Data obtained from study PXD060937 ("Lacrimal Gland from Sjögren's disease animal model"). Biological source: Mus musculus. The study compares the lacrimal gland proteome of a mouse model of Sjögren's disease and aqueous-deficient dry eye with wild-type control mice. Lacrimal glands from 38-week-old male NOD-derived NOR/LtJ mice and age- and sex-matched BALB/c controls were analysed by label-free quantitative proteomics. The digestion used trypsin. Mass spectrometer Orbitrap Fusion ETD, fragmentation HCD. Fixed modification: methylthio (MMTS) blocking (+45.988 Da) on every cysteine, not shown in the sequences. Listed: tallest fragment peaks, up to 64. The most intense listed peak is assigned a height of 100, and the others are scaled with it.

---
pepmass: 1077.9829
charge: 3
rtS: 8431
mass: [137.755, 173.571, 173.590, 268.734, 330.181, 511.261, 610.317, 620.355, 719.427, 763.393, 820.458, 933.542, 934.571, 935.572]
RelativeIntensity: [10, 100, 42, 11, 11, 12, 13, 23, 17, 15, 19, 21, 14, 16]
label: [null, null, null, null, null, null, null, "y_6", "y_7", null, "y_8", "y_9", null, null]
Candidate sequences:
1. GFSLWAVLFVLGRLLTLILSVLTVGFGLAR 0.60